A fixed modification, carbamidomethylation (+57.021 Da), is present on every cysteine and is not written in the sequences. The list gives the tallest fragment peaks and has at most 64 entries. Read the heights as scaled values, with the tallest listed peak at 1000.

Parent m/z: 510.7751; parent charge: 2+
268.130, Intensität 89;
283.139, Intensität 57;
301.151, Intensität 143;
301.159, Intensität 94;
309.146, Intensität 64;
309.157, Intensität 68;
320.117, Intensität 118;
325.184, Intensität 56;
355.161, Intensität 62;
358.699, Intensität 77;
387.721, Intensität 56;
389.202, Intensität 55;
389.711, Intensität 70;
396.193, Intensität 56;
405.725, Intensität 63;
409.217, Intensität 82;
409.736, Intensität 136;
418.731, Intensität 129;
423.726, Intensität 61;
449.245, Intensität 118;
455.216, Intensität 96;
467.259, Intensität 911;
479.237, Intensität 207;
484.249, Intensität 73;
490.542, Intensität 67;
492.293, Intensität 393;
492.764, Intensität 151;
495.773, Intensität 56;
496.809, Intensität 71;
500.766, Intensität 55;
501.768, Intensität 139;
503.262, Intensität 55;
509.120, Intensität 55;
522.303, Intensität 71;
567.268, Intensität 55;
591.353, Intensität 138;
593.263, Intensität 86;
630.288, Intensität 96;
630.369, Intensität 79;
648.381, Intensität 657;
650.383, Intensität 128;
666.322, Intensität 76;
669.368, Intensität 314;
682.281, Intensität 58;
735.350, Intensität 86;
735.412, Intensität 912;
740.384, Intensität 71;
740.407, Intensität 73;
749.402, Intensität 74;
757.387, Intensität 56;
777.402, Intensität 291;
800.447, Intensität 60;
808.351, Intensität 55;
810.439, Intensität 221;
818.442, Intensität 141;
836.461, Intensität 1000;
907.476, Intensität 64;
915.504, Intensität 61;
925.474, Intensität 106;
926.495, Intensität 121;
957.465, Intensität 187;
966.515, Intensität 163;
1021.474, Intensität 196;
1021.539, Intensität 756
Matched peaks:
* 492.293 = y(4)
* 591.353 = y(5)
* 648.381 = y(6)
* 735.412 = y(7)
* 836.461 = y(8)
* 418.731 = y(8)++
* 467.259 = y(9)++
* 818.442 = y(8)-H2O
* 409.736 = y(8)-H2O++
* 915.504 = y(9)-H2O
* 268.130 = b(3)-H2O
* 355.161 = b(4)-H2O
* 501.768 = precursor-H2O++
* 301.151 = internal-SGVG
Ranking: {"SPTSGVGFIR": 0.99}
Mods: none; Monoisotopic mass: 1019.5400 Da; Mass error: -4.3 ppm; Matched intensity: 47%; Backbone bonds with an ion: 6 of 9; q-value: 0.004; Specificity: one end was not made by the enzyme

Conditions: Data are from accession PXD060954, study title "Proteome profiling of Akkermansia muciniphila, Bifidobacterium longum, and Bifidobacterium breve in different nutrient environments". The sample comes from Akkermansia muciniphila ATCC BAA-835. Experimental condition: strain: ATCC BAA-835; treatment: monoculture; medium: BHI base medium; material: cell pellet; time: 24 h. The proteins had been digested by trypsin. Data were collected on timsTOF Pro.